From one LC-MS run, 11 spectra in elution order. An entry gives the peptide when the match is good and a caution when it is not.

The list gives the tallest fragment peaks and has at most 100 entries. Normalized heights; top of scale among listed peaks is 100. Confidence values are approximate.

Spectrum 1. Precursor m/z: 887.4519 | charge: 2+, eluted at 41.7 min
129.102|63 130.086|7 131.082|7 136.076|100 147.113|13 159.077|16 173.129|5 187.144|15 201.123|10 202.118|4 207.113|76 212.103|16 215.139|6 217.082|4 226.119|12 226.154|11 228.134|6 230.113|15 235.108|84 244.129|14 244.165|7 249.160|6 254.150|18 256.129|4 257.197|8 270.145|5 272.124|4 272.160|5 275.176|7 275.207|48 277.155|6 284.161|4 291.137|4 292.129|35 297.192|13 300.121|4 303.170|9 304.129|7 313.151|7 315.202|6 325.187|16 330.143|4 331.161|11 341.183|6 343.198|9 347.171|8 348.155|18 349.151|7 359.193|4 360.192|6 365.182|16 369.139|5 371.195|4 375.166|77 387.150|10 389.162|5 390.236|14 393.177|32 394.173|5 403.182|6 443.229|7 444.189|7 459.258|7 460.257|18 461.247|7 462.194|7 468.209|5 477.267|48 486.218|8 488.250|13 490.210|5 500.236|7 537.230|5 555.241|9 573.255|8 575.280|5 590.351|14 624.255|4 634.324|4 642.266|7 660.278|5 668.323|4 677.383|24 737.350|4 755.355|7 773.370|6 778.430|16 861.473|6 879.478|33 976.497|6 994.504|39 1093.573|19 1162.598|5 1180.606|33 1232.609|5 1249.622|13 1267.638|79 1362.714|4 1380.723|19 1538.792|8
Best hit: YAGTISSVDTTSISDKK with an M+1 precursor (prob. 99%)
Explained intensity: 76%; Observed mass: 1772.889 Da (M+1 peak)
Fragment assignments: {"y1-18": 129.10, "y1-17": 130.09, "internal GT-28": 131.08, "Y immonium": 136.08, "y1": 147.11, "internal GT": 159.08, "internal IS-28": 173.13, "internal TI-28": 187.14, "internal IS": 201.12, "a2": 207.11, "internal AGT-18": 212.10, "internal TI": 215.14, "internal DT": 217.08, "internal AGT": 230.11, "b2": 235.11, "internal DK": 244.13, "internal GTI-18": 254.15, "y2-18": 257.20, "internal GTI": 272.16, "y2": 275.21, "b3": 292.13, "internal SDK-18": 313.15, "internal SDK": 331.16, "internal AGTI": 343.20, "internal GTIS": 359.19, "a4": 365.18, "b4-18": 375.17, "y3": 390.24, "b4": 393.18, "internal SVDT": 403.18, "y4-18": 459.26, "y4": 477.27, "b5-18": 488.25, "b6-18": 575.28, "y5": 590.35, "y12^2+": 634.32, "y6": 677.38, "y7": 778.43, "y8-18": 861.47, "y8": 879.48, "y9-18": 976.50, "y9": 994.50, "y10": 1093.57, "y11-18": 1162.60, "y11": 1180.61, "y12-18": 1249.62, "y12": 1267.64, "y13-18": 1362.71, "y13": 1380.72, "y15": 1538.79}

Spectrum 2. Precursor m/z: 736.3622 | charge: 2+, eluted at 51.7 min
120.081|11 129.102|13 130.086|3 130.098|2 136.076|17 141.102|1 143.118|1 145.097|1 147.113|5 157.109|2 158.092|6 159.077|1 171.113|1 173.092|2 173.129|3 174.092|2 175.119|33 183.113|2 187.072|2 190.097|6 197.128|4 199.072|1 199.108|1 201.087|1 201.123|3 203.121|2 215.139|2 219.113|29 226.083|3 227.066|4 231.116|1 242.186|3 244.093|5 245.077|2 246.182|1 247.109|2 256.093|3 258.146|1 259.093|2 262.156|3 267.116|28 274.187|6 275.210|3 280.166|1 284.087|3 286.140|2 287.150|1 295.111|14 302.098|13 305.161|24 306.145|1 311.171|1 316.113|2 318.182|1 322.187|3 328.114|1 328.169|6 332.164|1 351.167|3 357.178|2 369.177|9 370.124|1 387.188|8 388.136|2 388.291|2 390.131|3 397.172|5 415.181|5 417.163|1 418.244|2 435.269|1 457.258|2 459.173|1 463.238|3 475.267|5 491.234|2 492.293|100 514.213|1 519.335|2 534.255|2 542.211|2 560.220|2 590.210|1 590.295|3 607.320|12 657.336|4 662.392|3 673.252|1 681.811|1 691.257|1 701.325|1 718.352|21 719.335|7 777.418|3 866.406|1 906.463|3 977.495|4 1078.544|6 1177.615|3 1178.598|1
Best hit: YMVTAEDE(+14.02)MLKK (prob. 75%)
Observed mass: 1470.710 Da
Fragment assignments: {"y1-18": 129.10, "y1-17": 130.09, "Y immonium": 136.08, "y1": 147.11, "a2": 267.12, "y2": 275.21, "b2": 295.11, "y3": 388.29, "y4": 519.34, "y5": 662.39, "y6": 777.42, "y7": 906.46, "y8": 977.50, "y9": 1078.54, "y10": 1177.62}

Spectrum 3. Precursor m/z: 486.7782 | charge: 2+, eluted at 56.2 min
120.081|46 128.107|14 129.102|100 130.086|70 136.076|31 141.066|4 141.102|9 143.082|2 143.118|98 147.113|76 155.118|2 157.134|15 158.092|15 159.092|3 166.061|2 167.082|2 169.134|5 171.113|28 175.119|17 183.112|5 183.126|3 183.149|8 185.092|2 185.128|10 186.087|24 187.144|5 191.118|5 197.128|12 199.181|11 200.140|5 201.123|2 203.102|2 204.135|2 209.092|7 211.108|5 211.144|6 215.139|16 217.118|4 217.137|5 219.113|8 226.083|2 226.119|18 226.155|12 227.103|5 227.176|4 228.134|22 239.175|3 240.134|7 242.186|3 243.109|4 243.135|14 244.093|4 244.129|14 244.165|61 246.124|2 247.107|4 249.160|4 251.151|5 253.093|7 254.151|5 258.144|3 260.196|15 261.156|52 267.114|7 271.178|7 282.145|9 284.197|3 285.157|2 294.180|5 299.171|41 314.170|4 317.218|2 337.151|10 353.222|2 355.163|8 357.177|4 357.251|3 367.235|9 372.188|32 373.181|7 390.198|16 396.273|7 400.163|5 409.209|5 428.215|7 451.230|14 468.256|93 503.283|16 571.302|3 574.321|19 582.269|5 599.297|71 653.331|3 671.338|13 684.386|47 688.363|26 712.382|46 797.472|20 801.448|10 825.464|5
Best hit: GLINALENK with an M+1 precursor (prob. 90%)
Explained intensity: 41%; Observed mass: 971.542 Da (M+1 peak)
Fragment assignments: {"y1-18": 129.10, "y1-17": 130.09, "a2": 143.12, "y1": 147.11, "b2": 171.11, "y2-17": 244.13, "y2": 261.16, "b3": 284.20, "internal INA": 299.17, "internal ALE": 314.17, "internal LEN": 357.18, "y3-18": 372.19, "y3": 390.20, "internal NALE": 428.22, "y4": 503.28, "y5": 574.32, "y6-17": 671.34, "y6": 688.36, "y7": 801.45}

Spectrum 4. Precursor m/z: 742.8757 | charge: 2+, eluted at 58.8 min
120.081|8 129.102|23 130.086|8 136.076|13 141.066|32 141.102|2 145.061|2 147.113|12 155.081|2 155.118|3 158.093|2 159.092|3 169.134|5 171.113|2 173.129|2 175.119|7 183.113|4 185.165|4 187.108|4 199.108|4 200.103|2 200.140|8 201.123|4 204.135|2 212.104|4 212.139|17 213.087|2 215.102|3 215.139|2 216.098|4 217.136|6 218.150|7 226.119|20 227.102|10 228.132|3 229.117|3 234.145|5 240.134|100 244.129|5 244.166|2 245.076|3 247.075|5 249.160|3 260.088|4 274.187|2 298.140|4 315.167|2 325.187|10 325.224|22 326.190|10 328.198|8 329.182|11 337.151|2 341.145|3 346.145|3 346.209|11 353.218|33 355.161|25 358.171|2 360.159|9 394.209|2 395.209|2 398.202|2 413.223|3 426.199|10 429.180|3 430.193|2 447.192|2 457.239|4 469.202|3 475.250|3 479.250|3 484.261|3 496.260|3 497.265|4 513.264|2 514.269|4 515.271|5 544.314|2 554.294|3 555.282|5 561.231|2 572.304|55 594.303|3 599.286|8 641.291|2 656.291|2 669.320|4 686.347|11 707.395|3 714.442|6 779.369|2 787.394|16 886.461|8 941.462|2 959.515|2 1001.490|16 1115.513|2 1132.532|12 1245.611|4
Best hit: (+26.02)-GGVIMDVTNPEQAK (prob. 90%)
Precursor error: +1.9 ppm; Explained intensity: 72%; Observed mass: 1483.737 Da
Fragment assignments: {"y1-18": 129.10, "y1-17": 130.09, "b2": 141.07, "y1": 147.11, "internal DV-28": 187.11, "internal PE-28": 199.11, "internal QA": 200.10, "y2-18": 200.14, "y2-17": 201.12, "internal NP": 212.10, "a3": 212.14, "internal DV": 215.10, "internal TN": 216.10, "y2": 218.15, "internal PE": 227.10, "b3": 240.13, "internal MD": 247.08, "internal VTN": 315.17, "a4": 325.22, "y3-18": 328.20, "y3-17": 329.18, "internal PEQ-18": 337.15, "internal NPE": 341.15, "internal MDV": 346.15, "y3": 346.21, "b4": 353.22, "internal PEQ": 355.16, "internal IMD": 360.16, "internal PEQA": 426.20, "internal DVTN": 430.19, "internal MDVT": 447.19, "y4-18": 457.24, "internal NPEQ": 469.20, "y4": 475.25, "b5": 484.26, "y5-18": 554.29, "y5-17": 555.28, "y5": 572.30, "b6": 599.29, "y6-17": 669.32, "y6": 686.35, "y7": 787.39, "y8": 886.46, "y9": 1001.49, "y10-17": 1115.51, "y10": 1132.53, "y11": 1245.61}

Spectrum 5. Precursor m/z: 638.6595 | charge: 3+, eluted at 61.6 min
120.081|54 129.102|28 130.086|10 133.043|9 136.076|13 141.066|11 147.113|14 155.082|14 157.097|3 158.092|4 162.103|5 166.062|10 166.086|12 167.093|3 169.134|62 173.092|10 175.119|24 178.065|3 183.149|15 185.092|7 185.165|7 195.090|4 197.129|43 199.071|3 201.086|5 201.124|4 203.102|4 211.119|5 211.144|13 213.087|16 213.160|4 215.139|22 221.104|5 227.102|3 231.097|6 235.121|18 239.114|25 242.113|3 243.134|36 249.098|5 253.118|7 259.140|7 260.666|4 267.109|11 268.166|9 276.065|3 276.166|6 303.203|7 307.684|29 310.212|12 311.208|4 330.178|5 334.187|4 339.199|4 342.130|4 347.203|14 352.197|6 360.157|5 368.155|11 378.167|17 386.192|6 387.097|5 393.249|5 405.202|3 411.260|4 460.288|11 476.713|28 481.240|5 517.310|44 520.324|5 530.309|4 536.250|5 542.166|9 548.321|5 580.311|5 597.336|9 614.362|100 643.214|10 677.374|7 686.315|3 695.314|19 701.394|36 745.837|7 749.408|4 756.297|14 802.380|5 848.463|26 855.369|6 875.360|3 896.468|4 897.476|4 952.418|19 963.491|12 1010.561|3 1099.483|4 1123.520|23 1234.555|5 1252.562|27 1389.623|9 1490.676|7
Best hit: IPVITHEC(+57.02)DFSPGLATR with an M+1 precursor (prob. 99%)
Explained intensity: 67%; Observed mass: 1912.957 Da (M+1 peak)
Fragment assignments: {"F immonium": 120.08, "C(cam) immonium": 133.04, "internal PG": 155.08, "internal SP-28": 157.10, "y1-17": 158.09, "internal PV-28": 169.13, "internal AT": 173.09, "y1": 175.12, "a2": 183.15, "internal SP": 185.09, "internal VI-28": 185.17, "internal PV": 197.13, "internal TH-28": 211.12, "b2": 211.14, "internal VI": 213.16, "internal IT": 215.14, "internal TH-18": 221.10, "internal TH": 239.11, "internal SPG": 242.11, "internal HE-18": 249.10, "y2-17": 259.14, "internal HE": 267.11, "internal PGL": 268.17, "internal C(+57.02)D": 276.07, "y2": 276.17, "y6^2+": 307.68, "b3": 310.21, "y3-17": 330.18, "internal ITH-18": 334.19, "y3": 347.20, "internal ITH": 352.20, "internal THE": 368.16, "internal PVIT": 411.26, "y4": 460.29, "internal ITHE": 481.24, "y5": 517.31, "internal HEC(+57.02)D": 542.17, "internal PVITH": 548.32, "y6-17": 597.34, "y6": 614.36, "y12-18^2+": 686.32, "y12^2+": 695.31, "y7": 701.39, "y13^2+": 745.84, "y14^2+": 802.38, "y8": 848.46, "y9": 963.49, "y10": 1123.52, "y11-18": 1234.56, "y11": 1252.56, "y12": 1389.62, "y13": 1490.68}

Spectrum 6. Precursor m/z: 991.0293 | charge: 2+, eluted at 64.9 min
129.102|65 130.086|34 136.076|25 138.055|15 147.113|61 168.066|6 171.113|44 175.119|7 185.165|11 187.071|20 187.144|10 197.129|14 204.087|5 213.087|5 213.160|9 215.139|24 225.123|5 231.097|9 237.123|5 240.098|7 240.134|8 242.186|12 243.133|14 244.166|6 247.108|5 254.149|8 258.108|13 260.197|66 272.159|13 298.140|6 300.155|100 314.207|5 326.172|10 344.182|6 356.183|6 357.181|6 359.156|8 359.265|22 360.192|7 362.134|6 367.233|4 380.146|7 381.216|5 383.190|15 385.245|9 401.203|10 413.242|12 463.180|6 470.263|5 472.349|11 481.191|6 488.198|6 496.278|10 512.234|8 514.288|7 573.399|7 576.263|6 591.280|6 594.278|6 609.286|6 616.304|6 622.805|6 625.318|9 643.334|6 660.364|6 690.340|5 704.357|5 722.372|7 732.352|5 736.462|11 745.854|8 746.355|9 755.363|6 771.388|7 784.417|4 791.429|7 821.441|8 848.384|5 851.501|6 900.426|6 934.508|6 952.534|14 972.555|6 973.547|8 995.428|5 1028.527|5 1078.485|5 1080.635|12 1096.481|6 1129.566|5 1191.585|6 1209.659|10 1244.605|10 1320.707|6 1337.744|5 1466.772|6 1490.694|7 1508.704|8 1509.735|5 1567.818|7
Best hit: LGELTEQEKTDYTLVLK with an M+1 precursor (prob. 99%)
Explained intensity: 77%; Observed mass: 1980.044 Da (M+1 peak)
Fragment assignments: {"y1-18": 129.10, "y1-17": 130.09, "Y immonium": 136.08, "y1": 147.11, "b2": 171.11, "internal LV-28": 185.17, "internal GE": 187.07, "internal LT-28": 187.14, "internal LT-18": 197.13, "internal TE-18": 213.09, "internal LV": 213.16, "internal LT": 215.14, "internal EL-18": 225.12, "internal TE": 231.10, "internal EQ-18": 240.10, "y2-18": 242.19, "internal EL": 243.13, "internal EQ": 258.11, "y2": 260.20, "a3": 272.16, "b3": 300.16, "internal TLV": 314.21, "internal ELT-18": 326.17, "internal ELT": 344.18, "internal TEQ": 359.16, "y3": 359.27, "internal TDY-18": 362.13, "internal TDY": 380.15, "a4": 385.25, "internal GELT": 401.20, "b4": 413.24, "y4": 472.35, "internal TDYT": 481.19, "internal TEQE": 488.20, "b5-18": 496.28, "b5": 514.29, "y5": 573.40, "b11^2+": 622.81, "b6-18": 625.32, "b6": 643.33, "y11-18^2+": 660.36, "y6": 736.46, "b13-18^2+": 745.85, "b13-17^2+": 746.36, "b7": 771.39, "y13^2+": 784.42, "b8": 900.43, "y8": 952.53, "b9": 1028.53, "y9": 1080.64, "b10": 1129.57, "y10": 1209.66, "b11": 1244.61, "y11-17": 1320.71, "y11": 1337.74, "y12": 1466.77, "b13-18": 1490.69, "b13": 1508.70, "y13": 1567.82}

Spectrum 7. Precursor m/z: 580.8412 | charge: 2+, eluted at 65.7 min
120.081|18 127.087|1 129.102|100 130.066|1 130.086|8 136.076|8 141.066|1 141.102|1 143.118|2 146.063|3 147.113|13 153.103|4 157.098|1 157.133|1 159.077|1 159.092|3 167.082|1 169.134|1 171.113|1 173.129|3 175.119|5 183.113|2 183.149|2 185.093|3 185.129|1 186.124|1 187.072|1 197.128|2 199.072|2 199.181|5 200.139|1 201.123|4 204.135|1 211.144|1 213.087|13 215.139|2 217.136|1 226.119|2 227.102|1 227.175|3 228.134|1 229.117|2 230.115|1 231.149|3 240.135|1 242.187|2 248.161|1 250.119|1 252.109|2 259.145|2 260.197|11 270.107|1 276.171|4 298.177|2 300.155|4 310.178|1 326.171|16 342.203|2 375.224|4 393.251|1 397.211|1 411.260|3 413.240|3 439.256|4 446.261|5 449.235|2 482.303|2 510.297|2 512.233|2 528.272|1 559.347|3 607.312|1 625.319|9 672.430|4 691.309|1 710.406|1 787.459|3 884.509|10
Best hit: FKPDLLADLK with an M+1 precursor (prob. 99%)
Explained intensity: 65%; Observed mass: 1159.668 Da (M+1 peak)
Fragment assignments: {"F immonium": 120.08, "y1-18": 129.10, "y1-17": 130.09, "y1": 147.11, "y2-18": 242.19, "b2-17": 259.15, "y2": 260.20, "b2": 276.17, "internal LAD": 300.16, "internal PDL": 326.17, "internal DLL": 342.20, "y3": 375.22, "internal DLLA": 413.24, "internal PDLL": 439.26, "y4": 446.26, "y5": 559.35, "internal PDLLAD": 625.32, "y6": 672.43, "y7": 787.46, "y8": 884.51}

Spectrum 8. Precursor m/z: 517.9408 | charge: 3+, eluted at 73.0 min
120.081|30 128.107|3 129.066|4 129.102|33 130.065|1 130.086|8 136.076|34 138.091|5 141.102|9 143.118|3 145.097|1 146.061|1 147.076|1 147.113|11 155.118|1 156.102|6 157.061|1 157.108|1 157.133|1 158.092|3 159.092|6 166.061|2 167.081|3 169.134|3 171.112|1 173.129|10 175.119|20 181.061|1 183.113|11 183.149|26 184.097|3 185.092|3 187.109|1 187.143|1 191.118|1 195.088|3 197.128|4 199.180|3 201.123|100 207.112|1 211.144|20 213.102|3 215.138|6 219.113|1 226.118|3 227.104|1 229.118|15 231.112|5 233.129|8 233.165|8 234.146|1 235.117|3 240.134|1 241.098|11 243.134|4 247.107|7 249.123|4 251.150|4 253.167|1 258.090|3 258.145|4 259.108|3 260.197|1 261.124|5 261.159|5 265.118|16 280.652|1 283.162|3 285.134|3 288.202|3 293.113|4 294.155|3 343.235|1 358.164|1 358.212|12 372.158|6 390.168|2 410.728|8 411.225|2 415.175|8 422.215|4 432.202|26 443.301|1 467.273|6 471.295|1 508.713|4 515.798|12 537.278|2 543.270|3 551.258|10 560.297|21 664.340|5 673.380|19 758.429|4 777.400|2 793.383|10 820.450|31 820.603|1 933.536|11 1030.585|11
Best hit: DLEYPLFIKPC(+57.02)R with an M+1 precursor (prob. 99%)
Explained intensity: 65%; Observed mass: 1550.801 Da (M+1 peak)
Fragment assignments: {"F immonium": 120.08, "Y immonium": 136.08, "y1-18": 157.11, "y1-17": 158.09, "y1": 175.12, "internal PL-28": 183.15, "a2": 201.12, "internal PL": 211.14, "internal LE-28": 215.14, "b2": 229.12, "internal YP-28": 233.13, "internal LF-28": 233.17, "internal LE": 243.13, "internal PC(+57.02)": 258.09, "internal YP": 261.12, "internal LF": 261.16, "internal EY-28": 265.12, "y4^2+": 280.65, "internal EY": 293.11, "b3": 358.16, "internal PLF": 358.21, "internal EYP-18": 372.16, "internal EYP": 390.17, "y6^2+": 410.73, "y3-17": 415.18, "y3": 432.20, "y7^2+": 467.27, "internal PLFI": 471.30, "y8^2+": 515.80, "y4-17": 543.27, "y4": 560.30, "y5": 673.38, "y6": 820.45, "y7": 933.54, "y8": 1030.59}

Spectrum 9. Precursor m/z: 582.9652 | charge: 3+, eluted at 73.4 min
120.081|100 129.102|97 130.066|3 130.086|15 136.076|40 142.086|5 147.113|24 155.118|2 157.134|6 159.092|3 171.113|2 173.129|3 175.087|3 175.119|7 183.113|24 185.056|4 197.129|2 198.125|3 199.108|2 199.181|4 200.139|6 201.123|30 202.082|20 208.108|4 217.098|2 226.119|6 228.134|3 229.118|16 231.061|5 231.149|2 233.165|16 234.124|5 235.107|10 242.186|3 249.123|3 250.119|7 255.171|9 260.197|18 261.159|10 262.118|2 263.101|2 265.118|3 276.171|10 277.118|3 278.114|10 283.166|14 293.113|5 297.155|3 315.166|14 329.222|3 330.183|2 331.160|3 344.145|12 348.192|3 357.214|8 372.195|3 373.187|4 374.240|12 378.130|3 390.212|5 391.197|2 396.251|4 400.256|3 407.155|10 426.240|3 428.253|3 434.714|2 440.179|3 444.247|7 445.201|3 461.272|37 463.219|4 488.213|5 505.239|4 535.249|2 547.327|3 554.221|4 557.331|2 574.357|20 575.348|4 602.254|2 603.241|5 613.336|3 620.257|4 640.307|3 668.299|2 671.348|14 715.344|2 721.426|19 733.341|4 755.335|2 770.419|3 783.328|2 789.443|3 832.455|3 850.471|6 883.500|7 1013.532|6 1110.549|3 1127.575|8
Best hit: LDDFKNYEFLSNLK with an M+1 precursor (prob. 99%)
Explained intensity: 75%; Observed mass: 1745.874 Da (M+1 peak)
Fragment assignments: {"F immonium": 120.08, "y1-18": 129.10, "y1-17": 130.09, "Y immonium": 136.08, "y1": 147.11, "internal NL-28": 200.14, "a2": 201.12, "internal SN": 202.08, "internal NL": 228.13, "b2": 229.12, "internal DD": 231.06, "internal FL-28": 233.17, "internal DF-28": 235.11, "y2-18": 242.19, "internal EF-28": 249.12, "internal NY-28": 250.12, "y2": 260.20, "internal FL": 261.16, "internal DF": 263.10, "internal YE-28": 265.12, "internal FK": 276.17, "internal EF": 277.12, "internal NY": 278.11, "internal YE": 293.11, "internal LSN-18": 297.16, "internal LSN": 315.17, "internal FLS-18": 330.18, "b3": 344.15, "internal FLS": 348.19, "y3-17": 357.21, "y3": 374.24, "internal DDF": 378.13, "internal FKN": 390.21, "internal DFK": 391.20, "internal NYE": 407.16, "internal LSNL": 428.25, "internal YEF": 440.18, "y4-17": 444.25, "y4": 461.27, "internal DFKN": 505.24, "internal KNYE": 535.25, "internal NYEF": 554.22, "y5-17": 557.33, "y5": 574.36, "b6-18": 715.34, "y6": 721.43, "y7-18": 832.46, "y7": 850.47, "y8": 1013.53, "y9-17": 1110.55, "y9": 1127.58}

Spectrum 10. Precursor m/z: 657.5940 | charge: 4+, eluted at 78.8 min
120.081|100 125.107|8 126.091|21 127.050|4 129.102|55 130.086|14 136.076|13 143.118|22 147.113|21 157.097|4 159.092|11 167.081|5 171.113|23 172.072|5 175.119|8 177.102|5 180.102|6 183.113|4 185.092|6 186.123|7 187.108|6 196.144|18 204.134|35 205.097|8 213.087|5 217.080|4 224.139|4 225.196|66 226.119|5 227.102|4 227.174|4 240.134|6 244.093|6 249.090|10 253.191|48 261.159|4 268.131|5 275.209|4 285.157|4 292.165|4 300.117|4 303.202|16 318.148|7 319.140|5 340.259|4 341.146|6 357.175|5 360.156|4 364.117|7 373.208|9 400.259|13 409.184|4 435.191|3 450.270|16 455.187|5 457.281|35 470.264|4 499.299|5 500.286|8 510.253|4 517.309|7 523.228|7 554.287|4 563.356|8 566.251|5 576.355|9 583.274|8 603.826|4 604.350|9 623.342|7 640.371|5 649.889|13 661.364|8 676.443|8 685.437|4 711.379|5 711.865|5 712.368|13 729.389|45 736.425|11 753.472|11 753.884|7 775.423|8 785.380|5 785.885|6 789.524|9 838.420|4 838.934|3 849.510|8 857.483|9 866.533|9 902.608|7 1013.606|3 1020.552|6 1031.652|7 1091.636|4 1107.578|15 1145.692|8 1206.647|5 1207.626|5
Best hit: (+26.02)-LLFGFGNIGIM(+15.99)TDVSYKPDQNKK (prob. 90%)
Precursor error: +0.1 ppm; Explained intensity: 62%; Observed mass: 2626.347 Da
Fragment assignments: {"F immonium": 120.08, "y1-18": 129.10, "y1-17": 130.09, "Y immonium": 136.08, "internal IG-28": 143.12, "y1": 147.11, "internal IG": 171.11, "internal GN": 172.07, "internal FG-28": 177.10, "internal PD-28": 185.09, "internal VS": 187.11, "internal FG": 205.10, "internal PD": 213.09, "internal TD": 217.08, "a2": 225.20, "internal DQ": 244.09, "internal M(+15.99)T": 249.09, "b2": 253.19, "internal LF": 261.16, "y2": 275.21, "internal GNI": 285.16, "internal YK": 292.17, "internal GIM(+15.99)": 318.15, "internal FGN": 319.14, "internal PDQ": 341.15, "internal M(+15.99)TD": 364.12, "b3": 400.26, "internal FGFG": 409.18, "internal PDQN": 455.19, "b4": 457.28, "y4-18": 499.30, "y4-17": 500.29, "y4": 517.31, "a5": 576.36, "y10^2+": 603.83, "b5": 604.35, "y6-18": 711.38, "y12^2+": 711.87, "y6-17": 712.37, "y6": 729.39, "y13^2+": 785.38, "y13^2+ isotope": 785.89, "y7": 857.48, "y8": 1020.55, "y9": 1107.58, "y10": 1206.65}

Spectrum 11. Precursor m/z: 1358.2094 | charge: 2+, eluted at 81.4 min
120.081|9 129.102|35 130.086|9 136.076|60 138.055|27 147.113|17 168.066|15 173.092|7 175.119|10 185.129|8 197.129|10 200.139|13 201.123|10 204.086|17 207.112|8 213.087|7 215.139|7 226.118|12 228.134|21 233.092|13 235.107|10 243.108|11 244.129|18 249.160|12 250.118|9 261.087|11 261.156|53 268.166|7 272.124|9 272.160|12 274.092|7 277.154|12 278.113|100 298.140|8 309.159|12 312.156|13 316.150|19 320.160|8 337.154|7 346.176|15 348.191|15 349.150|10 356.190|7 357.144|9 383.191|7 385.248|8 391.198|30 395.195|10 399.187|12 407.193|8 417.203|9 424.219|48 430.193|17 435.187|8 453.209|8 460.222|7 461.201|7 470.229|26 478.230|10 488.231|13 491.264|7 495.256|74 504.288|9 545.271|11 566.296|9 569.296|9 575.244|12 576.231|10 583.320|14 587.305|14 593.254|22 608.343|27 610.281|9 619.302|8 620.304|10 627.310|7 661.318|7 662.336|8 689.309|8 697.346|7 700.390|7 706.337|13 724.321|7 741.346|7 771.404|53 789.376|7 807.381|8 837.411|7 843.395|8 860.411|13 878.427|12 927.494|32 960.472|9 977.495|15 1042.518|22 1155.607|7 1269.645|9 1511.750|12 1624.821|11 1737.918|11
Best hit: YNISDITAVILNQNIDGVYIAYNK with an M+1 precursor (prob. 99%)
Explained intensity: 71%; Observed mass: 2714.404 Da (M+1 peak)
Fragment assignments: {"y1-18": 129.10, "y1-17": 130.09, "Y immonium": 136.08, "y1": 147.11, "internal TA": 173.09, "internal IA": 185.13, "internal IT-18": 197.13, "internal NI-28": 200.14, "internal IS": 201.12, "internal AY-28": 207.11, "internal IT": 215.14, "internal NI": 228.13, "internal AY": 235.11, "internal NQ": 243.11, "y2-17": 244.13, "internal YI-28": 249.16, "a2": 250.12, "b2-17": 261.09, "y2": 261.16, "internal DGV": 272.12, "internal TAV": 272.16, "internal YI": 277.15, "b2": 278.11, "internal ISD-18": 298.14, "internal ISD": 316.15, "internal GVY": 320.16, "internal YIA": 348.19, "internal AYN": 349.15, "internal LNQ": 356.19, "internal ITAV": 385.25, "b3": 391.20, "y3-17": 407.19, "y3": 424.22, "internal NISD": 430.19, "internal DGVY": 435.19, "b4-18": 460.22, "b4-17": 461.20, "b4": 478.23, "y4": 495.26, "b5-18": 575.24, "b5-17": 576.23, "b5": 593.25, "y5": 608.34, "b6-17": 689.31, "b6": 706.34, "y6": 771.40, "b7-18": 789.38, "b7": 807.38, "b8-18": 860.41, "b8": 878.43, "y8": 927.49, "b9-17": 960.47, "b9": 977.50, "y9": 1042.52, "y10": 1155.61, "y11": 1269.65, "y13": 1511.75, "y14": 1624.82, "y15": 1737.92}

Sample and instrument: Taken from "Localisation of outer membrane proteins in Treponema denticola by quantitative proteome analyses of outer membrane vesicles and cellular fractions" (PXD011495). This one is from Treponema denticola ATCC 35405. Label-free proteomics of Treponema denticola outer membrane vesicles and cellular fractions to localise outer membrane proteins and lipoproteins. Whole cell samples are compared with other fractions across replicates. The sample: strain: ATCC 35405. The digest was prepared with trypsin. For these measurements the instrument was Q Exactive.